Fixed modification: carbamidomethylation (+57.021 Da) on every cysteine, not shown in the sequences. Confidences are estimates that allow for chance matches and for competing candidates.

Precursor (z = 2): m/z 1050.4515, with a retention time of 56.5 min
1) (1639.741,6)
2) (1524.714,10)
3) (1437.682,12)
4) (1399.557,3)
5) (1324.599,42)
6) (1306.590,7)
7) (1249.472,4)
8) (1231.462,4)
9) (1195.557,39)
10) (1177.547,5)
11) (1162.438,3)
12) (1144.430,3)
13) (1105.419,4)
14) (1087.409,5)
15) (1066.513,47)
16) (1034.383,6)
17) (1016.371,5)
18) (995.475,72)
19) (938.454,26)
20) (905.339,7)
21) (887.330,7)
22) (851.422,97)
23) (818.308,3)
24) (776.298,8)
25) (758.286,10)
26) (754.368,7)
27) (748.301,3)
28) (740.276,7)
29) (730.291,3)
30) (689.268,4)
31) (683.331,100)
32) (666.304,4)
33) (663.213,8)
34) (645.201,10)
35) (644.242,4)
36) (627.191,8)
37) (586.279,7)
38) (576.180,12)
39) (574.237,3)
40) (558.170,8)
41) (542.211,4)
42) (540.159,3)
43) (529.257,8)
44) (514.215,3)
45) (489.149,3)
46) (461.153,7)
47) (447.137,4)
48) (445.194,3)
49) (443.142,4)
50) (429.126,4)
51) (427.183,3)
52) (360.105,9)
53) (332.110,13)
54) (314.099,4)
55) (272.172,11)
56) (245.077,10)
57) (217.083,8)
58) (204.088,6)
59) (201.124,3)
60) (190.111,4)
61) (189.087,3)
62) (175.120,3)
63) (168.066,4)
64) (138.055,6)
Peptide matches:
  SEDEDSLEEAGSPAPGPCPR, confident
Modifications: only the fixed ones
Elemental formula: C84H130N24O37S
Intensity explained: 91%
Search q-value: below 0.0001
Protein: Kelch domain-containing protein 4 (KLHDC4, Q8TBB5)
Protein positions: 413-432
Taxon: Homo sapiens
Measured neutral mass: 2098.888 Da
Explained peaks:
175.12	y1+
189.09	a2+
201.12	SL internal
217.08	b2+
245.08	ED internal
272.17	y2+
314.10	b3-H2O+
332.11	b3+
360.11	DED internal
443.14	b4-H2O+
445.19	EDSL internal
447.14	DEDS internal
461.15	b4+
489.15	EDED internal
529.26	y4+
558.17	b5-H2O+
576.18	b5+
586.28	y5+
645.20	b6-H2O+
663.21	b6+
666.30	y6-NH3+
683.33	y6+
748.30	a7+
754.37	y7+
758.29	b7-H2O+
776.30	b7+
851.42	y8+
887.33	b8-H2O+
905.34	b8+
938.45	y9+
995.48	y10+
1016.37	b9-H2O+
1034.38	b9+
1066.51	y11+
1087.41	b10-H2O+
1105.42	b10+
1144.43	b11-H2O+
1162.44	b11+
1177.55	y12-H2O+
1195.56	y12+
1231.46	b12-H2O+
1249.47	b12+
1306.59	y13-H2O+
1324.60	y13+
1399.56	b14-H2O+
1437.68	y14+
1524.71	y15+
1639.74	y16+

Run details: organism=Homo sapiens. Experimental condition: strain: A375 melanoma cell line; material: cells; extract: streptavidin enrichment of biotinylated proteins. Enzymatic digestion was performed using trypsin. MS instrument: Q Exactive | fragmentation: HCD.